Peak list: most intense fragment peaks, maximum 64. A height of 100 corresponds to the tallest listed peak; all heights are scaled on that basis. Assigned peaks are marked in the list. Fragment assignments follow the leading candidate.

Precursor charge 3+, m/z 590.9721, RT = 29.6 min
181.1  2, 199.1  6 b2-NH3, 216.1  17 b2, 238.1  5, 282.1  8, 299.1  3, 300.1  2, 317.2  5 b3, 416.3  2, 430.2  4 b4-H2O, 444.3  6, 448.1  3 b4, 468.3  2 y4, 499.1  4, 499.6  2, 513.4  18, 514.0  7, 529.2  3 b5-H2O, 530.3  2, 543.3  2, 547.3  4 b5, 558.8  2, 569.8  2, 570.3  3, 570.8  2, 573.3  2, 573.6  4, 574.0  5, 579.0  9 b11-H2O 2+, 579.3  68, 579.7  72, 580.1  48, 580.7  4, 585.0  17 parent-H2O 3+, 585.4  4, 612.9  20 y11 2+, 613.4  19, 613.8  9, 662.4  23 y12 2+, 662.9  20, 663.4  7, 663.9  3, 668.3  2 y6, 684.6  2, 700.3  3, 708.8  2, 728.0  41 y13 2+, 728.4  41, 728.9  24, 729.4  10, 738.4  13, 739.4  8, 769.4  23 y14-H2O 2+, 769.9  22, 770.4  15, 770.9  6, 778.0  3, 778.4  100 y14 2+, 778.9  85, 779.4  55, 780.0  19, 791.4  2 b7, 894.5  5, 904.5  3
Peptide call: SQTMVPFQIAAEGVHR
P(correct): 99%
Precursor error: +3.5 ppm
Backbone bonds with an ion: 7 of 15
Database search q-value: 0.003
From protein: Small ribosomal subunit protein uS4 (rpsD, B7GSB1)
Neutral mass: 1769.894 Da
Order not shown by the fragments: S1-Q2, P6-F7, Q8-A10, A11-E12, G13-R16

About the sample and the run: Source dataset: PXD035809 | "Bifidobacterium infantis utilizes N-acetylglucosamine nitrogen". The study's record names Bifidobacterium longum subsp. infantis and Bifidobacterium longum subsp. infantis ATCC 15697 = JCM 1222 = DSM 20088. Recorded for this sample: strain: ATCC 15697 (UMA 272); material: cells; medium: modified MRS with L-cysteine 0.03% only; time: mid-exponential phase. Enzymatic digestion was performed using trypsin. MS instrument: Orbitrap Fusion. The fragment scans are low resolution (about ±0.5 m/z).